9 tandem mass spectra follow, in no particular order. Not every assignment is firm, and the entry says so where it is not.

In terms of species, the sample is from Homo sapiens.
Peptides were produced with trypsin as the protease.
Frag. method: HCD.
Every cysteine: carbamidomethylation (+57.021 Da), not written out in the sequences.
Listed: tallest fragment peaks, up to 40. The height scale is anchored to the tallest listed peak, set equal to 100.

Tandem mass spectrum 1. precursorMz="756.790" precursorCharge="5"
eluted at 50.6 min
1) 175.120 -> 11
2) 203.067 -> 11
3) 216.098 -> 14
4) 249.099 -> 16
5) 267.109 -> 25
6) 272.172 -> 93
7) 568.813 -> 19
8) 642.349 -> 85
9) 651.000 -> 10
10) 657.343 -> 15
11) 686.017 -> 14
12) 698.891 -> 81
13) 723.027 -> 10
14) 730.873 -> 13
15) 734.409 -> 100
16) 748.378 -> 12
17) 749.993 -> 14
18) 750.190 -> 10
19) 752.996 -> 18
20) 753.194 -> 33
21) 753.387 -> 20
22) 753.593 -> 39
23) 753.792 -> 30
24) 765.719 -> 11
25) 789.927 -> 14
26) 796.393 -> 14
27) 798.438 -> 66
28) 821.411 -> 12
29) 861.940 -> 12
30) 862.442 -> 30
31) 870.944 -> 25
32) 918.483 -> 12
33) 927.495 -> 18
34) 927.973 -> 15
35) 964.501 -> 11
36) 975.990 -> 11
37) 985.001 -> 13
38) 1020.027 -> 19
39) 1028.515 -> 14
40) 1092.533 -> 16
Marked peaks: 734.41 -> y(12)^2 | 272.17 -> y(2) | 642.35 -> y(10)^2 | 698.89 -> y(11)^2 | 798.44 -> y(13)^2 | 753.59 -> prec-17^5 M+2 | 753.19 -> prec-17^5 | 753.79 -> prec-17^5 M+3 | 862.44 -> b(14)-18^2 M+1 | 870.94 -> b(14)^2 | 267.11 -> b(2) | 753.39 -> prec-17^5 M+1 | 1020.03 -> y(17)^2 | 568.81 -> y(9)^2 | 753.00 -> prec-18^5 | 927.50 -> b(15)^2 | 1092.53 -> b(18)^2 | 249.10 -> b(2)-18 | 789.93 -> y(13)-17^2 | 686.02 -> b(17)^3 | 216.10 -> internal SQ | 1028.52 -> b(17)^2 | 985.00 -> b(16)^2 | 730.87 -> b(12)-18^2 | 861.94 -> b(14)-18^2 | 918.48 -> b(15)-18^2 | 821.41 -> b(13)^2 | 975.99 -> b(16)-18^2 | 175.12 -> y(1) | 203.07 -> internal DS
Candidate: EHQELKSYVNHLYVIDSQQALFELSHRIEPR selected as M+1 0.40 / EHQELKSYVNHLYVIDSQ(+0.98)QALFELSHRIEPR 0.30 / EHQELKSYVN(+0.98)HLYVIDSQQALFELSHRIEPR 0.10 / EHQELKSYVNHLYVIDSQQ(+0.98)ALFELSHRIEPR 0.05

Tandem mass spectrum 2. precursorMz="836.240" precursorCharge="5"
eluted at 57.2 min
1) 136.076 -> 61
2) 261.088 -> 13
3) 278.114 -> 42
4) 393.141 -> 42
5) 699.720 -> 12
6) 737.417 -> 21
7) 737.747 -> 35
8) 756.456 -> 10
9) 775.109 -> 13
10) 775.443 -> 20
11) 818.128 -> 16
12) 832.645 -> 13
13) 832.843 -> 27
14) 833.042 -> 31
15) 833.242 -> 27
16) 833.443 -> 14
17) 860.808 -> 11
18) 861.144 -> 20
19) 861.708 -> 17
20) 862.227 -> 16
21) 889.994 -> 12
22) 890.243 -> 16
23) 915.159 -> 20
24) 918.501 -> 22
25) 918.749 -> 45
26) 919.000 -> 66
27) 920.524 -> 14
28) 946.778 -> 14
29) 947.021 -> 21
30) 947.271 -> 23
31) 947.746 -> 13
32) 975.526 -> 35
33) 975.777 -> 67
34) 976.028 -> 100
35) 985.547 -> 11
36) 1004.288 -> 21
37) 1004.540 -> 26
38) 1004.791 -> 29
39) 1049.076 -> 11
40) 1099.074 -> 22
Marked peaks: 136.08 -> imm(Y) | 278.11 -> b(2) | 393.14 -> b(3) | 737.75 -> y(19)^3 M+1 | 833.04 -> prec-17^5 M+1 | 832.84 -> prec-17^5 | 833.24 -> prec-17^5 M+2 | 737.42 -> y(19)^3 | 775.44 -> y(20)^3 M+1 | 861.14 -> y(22)^3 | 818.13 -> y(21)^3 | 833.44 -> prec-17^5 M+3 | 920.52 -> y(16)^2 | 832.65 -> prec-18^5 | 261.09 -> b(2)-17 | 775.11 -> y(20)^3 | 699.72 -> y(18)^3 | 1049.08 -> y(18)^2 | 756.46 -> y(6)
Candidate: YNDIDLTIDKEIYEQ(+0.98)LLQEGIDHLLAQHVAHLFIR 0.65 / YNDIDLTIDKEIYEQLLQEGIDHLLAQHVAHLFIR selected as M+1 0.20
A deamidated peptide is hard to tell from a heavier isotope of the unmodified one.

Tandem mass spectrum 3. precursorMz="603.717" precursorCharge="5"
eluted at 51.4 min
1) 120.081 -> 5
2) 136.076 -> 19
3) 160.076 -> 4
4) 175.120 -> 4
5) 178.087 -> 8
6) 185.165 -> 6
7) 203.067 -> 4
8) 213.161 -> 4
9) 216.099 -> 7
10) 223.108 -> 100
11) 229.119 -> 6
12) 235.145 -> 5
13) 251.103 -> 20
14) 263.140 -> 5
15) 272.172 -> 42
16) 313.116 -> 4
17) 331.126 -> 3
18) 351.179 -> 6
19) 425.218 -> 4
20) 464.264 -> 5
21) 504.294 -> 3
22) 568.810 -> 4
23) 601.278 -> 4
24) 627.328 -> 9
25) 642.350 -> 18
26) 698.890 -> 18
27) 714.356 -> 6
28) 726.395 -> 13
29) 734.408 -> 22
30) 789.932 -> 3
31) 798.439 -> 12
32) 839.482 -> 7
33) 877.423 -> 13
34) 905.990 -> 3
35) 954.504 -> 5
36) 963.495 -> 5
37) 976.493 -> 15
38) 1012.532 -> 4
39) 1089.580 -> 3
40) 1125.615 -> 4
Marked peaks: 223.11 -> a(2) | 272.17 -> y(2) | 734.41 -> y(12)^2 | 251.10 -> b(2) | 136.08 -> imm(Y) | 698.89 -> y(11)^2 | 642.35 -> y(10)^2 | 976.49 -> b(8) | 877.42 -> b(7) | 798.44 -> y(13)^2 | 216.10 -> internal SQ | 185.17 -> internal VI-28 | 229.12 -> internal ID | 714.36 -> b(6) | 351.18 -> internal VNH | 263.14 -> internal YV | 120.08 -> imm(F) | 963.50 -> y(16)^2 | 235.15 -> internal YV-28 | 464.26 -> internal VNHL | 213.16 -> internal VI | 203.07 -> internal DS | 568.81 -> y(9)^2 | 601.28 -> b(5) | 175.12 -> y(1) | 313.12 -> internal DSQ-18 | 1089.58 -> b(9) | 789.93 -> y(13)-17^2 | 905.99 -> y(15)^2 | 331.13 -> internal DSQ | 504.29 -> y(8)^2
Candidate: SYVNHLYVIDSQQALFELSHRIEPR 0.99
Intensity explained: 87%

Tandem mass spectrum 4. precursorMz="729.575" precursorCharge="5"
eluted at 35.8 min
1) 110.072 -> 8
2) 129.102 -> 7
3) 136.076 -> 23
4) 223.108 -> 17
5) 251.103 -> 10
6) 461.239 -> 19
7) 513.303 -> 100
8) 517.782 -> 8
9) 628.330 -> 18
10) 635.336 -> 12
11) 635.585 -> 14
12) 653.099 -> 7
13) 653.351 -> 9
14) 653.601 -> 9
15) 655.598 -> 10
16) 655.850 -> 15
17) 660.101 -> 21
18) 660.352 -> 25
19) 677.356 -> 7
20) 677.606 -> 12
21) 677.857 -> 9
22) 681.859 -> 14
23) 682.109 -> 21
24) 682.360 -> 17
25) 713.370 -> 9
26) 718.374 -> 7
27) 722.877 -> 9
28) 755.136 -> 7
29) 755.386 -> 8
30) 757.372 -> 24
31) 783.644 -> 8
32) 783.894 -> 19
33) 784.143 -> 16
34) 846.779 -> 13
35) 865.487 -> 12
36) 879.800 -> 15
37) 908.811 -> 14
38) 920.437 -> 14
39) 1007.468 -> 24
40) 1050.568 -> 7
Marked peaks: 513.30 -> y(5) | 1007.47 -> y(9) | 757.37 -> y(7) | 136.08 -> imm(Y) | 461.24 -> b(8)^2 | 628.33 -> y(6) | 223.11 -> internal SY-28 | 879.80 -> b(24)^3 | 655.85 -> b(11)^2 | 908.81 -> b(25)^3 | 920.44 -> y(8) | 846.78 -> b(23)^3 | 251.10 -> internal SY | 713.37 -> b(12)^2 | 110.07 -> imm(H) | 517.78 -> b(9)^2 | 755.39 -> internal PMIHIY | 129.10 -> y(1)-18
Candidate: RTGQPMIHIYLDKETGKPKGDATVSYEDPPTAK 0.90
Intensity explained: 56%

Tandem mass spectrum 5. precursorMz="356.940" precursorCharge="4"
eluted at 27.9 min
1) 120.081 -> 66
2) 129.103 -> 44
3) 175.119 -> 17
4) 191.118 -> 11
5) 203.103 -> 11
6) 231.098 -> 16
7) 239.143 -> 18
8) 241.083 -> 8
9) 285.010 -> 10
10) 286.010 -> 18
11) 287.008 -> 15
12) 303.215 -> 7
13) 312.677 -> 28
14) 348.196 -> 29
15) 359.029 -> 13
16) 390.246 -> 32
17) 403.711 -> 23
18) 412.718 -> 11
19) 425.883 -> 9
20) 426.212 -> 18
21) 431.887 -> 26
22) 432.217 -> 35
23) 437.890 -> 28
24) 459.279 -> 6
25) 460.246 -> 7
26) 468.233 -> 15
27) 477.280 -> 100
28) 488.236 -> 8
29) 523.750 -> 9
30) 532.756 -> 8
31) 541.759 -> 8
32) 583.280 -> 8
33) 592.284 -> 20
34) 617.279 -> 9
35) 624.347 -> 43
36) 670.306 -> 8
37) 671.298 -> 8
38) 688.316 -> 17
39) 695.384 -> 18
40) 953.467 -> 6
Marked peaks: 477.28 -> y(4) | 120.08 -> imm(F) | 624.35 -> y(5) | 390.25 -> y(3) | 348.20 -> y(6)^2 | 312.68 -> y(5)^2 | 437.89 -> y(11)^3 | 403.71 -> y(7)-18^2 | 592.28 -> y(10)^2 | 239.14 -> y(4)^2 | 695.38 -> y(6) | 175.12 -> y(1) | 231.10 -> internal TE | 468.23 -> y(8)-18^2 | 203.10 -> internal TE-28 | 412.72 -> y(7)^2 | 532.76 -> y(9)-18^2 | 583.28 -> y(10)-18^2 | 541.76 -> y(9)^2 | 488.24 -> internal KTEE | 303.22 -> y(2) | 953.47 -> y(8)
Candidate: IKTEEEAFSSKR 0.99
Intensity explained: 66%

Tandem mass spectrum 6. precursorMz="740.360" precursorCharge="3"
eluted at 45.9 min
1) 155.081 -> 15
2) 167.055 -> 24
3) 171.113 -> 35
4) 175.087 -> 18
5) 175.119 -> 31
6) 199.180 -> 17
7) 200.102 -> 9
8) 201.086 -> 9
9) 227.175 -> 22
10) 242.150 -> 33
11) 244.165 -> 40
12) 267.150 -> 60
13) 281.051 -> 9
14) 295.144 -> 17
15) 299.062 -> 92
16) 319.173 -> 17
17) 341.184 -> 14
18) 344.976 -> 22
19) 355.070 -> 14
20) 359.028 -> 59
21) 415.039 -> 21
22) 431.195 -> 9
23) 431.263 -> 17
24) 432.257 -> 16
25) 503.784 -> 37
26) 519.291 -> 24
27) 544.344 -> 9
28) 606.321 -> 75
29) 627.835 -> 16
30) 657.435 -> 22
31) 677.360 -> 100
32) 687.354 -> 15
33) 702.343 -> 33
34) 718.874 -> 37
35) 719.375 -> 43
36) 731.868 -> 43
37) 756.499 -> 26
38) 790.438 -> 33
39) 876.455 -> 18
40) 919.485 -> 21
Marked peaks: 677.36 -> y(7) | 606.32 -> y(6) | 790.44 -> y(8) | 175.12 -> y(1) | 519.29 -> y(5) | 919.49 -> y(9) | 319.17 -> y(3) | 432.26 -> y(4)
Candidate: (+43.01)-Q(+0.98)ADLEKEELAEELASSLSGR 0.85
Intensity explained: 27%

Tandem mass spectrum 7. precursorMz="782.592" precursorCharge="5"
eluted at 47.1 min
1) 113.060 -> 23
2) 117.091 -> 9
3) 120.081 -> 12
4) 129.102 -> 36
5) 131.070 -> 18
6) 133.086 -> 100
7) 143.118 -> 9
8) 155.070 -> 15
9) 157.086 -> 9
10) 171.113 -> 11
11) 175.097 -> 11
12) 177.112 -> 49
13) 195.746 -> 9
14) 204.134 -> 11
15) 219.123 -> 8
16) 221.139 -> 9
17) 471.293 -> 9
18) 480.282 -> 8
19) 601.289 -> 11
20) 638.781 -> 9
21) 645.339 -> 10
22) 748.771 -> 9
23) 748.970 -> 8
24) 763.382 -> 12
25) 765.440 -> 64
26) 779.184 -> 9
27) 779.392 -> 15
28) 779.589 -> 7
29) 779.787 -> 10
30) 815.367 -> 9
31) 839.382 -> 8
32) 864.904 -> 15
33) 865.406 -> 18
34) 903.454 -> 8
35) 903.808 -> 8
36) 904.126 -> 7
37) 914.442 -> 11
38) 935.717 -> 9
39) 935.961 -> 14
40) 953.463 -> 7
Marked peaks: 129.10 -> y(1)-18 | 865.41 -> y(15)^2 M+1 | 864.90 -> y(15)^2 | 120.08 -> imm(F) | 171.11 -> b(2) | 914.44 -> y(16)^2 | 204.13 -> y(2) | 601.29 -> y(10)^2 | 143.12 -> a(2) | 815.37 -> y(14)^2 | 779.18 -> prec-17^5 | 903.45 -> b(24)^3 | 480.28 -> y(4) | 839.38 -> y(7)
Candidate: VANQIKEEEEKQVVEAEKVVESPDFSKDEDYLGK 0.90
Intensity explained: 28%

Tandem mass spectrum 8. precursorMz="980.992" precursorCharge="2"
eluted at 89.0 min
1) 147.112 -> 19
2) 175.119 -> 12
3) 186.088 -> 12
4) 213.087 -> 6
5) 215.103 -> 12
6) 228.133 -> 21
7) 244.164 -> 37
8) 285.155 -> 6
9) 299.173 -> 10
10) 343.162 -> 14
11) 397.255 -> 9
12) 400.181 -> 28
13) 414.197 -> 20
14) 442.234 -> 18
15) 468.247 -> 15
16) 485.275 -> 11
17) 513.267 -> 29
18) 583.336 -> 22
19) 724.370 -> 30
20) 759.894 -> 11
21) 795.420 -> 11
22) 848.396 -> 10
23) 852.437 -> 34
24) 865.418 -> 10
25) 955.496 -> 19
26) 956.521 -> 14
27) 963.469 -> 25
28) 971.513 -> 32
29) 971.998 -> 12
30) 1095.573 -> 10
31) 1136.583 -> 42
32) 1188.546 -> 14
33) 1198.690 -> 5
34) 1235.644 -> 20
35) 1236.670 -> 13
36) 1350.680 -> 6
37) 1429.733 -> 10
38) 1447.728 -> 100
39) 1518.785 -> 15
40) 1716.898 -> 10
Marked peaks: 1447.73 -> y(13) | 1136.58 -> y(10) | 852.44 -> y(7) | 724.37 -> y(13)^2 | 513.27 -> b(5) | 963.47 -> b(10)-17 | 583.34 -> y(4) | 228.13 -> internal IN | 414.20 -> internal DINA | 1235.64 -> y(11) | 147.11 -> y(1) | 442.23 -> b(4) | 468.25 -> internal PDVGV | 1518.79 -> y(14) | 343.16 -> internal DIN | 186.09 -> internal NA | 972.00 -> prec-17^2 | 215.10 -> b(2) | 759.89 -> y(14)^2 | 795.42 -> y(6) | 485.28 -> a(5) | 299.17 -> internal INA | 1429.73 -> y(13)-18 | 397.26 -> y(3) | 1350.68 -> y(12) | 213.09 -> internal PD | 285.16 -> internal GVQ
Candidate: VDINAPDVGVQGPDWHLK selected as M+1 0.90
Intensity explained: 72%

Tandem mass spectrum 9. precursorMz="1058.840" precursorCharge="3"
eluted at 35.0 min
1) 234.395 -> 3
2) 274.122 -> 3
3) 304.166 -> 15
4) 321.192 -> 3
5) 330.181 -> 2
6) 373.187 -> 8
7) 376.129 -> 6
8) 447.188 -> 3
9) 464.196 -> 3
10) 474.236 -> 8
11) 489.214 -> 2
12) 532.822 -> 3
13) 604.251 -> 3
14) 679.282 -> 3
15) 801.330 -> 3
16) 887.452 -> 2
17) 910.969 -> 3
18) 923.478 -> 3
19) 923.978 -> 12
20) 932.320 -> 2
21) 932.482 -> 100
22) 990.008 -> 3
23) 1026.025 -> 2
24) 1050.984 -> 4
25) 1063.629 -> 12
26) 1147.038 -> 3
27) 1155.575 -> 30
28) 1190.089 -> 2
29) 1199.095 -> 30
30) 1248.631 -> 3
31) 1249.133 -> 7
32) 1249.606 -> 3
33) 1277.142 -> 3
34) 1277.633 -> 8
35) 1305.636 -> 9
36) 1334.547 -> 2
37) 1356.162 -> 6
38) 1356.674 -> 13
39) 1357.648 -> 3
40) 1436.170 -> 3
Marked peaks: 932.48 -> y(17)^2 | 1199.10 -> y(22)^2 | 1155.58 -> y(21)^2 | 304.17 -> b(2) | 1356.67 -> y(26)^2 M+1 | 923.98 -> y(17)-17^2 | 1063.63 -> y(10) | 1305.64 -> y(25)^2 | 1277.63 -> y(24)^2 M+1 | 1249.13 -> y(23)^2 M+1 | 1356.16 -> y(26)^2 | 376.13 -> internal NTC | 274.12 -> internal LC | 679.28 -> b(6) | 1436.17 -> y(27)^2 | 604.25 -> b(5)-18 | 464.20 -> b(3) | 1248.63 -> y(23)^2 | 990.01 -> y(18)^2 | 1147.04 -> y(21)-17^2 | 1277.14 -> y(24)^2 | 923.48 -> y(17)-18^2 | 447.19 -> internal PYAD | 1190.09 -> y(22)-18^2
Candidate: (+43.01)-FLCTGGVSPYADPNTCRGDSGGPLIVHKR 0.90
Intensity explained: 84%